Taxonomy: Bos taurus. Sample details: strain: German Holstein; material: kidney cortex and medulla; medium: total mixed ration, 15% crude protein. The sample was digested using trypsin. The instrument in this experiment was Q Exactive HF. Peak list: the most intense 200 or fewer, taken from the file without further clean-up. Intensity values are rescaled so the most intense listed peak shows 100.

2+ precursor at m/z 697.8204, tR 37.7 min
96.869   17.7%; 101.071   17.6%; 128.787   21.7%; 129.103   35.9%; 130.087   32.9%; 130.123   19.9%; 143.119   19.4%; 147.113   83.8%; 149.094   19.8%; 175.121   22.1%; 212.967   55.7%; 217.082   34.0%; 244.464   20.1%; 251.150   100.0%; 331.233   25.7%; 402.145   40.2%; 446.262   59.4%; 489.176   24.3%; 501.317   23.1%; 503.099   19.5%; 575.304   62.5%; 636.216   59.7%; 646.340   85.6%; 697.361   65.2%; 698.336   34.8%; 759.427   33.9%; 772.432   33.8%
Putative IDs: {"LHC[Trioxidation]SM[Oxidation]LAEDAIK": "good"}
PTMs: trioxidation on C3 and oxidation on M5; Error: +3.2 ppm; Backbone bonds with an ion: 9 of 11; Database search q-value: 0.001; Measured neutral mass: 1393.626 Da; Order not shown by the fragments: L1-H2, A10-I11
Ion assignments: 129.103: y1-H2O+, 130.087: y1-NH3+, 147.113: y1+, 251.150: b2+, 331.233: y3+, 402.145: b3+, 446.262: y4+, 489.176: b4+, 575.304: y5+, 636.216: b5+, 646.340: y6+, 759.427: y7+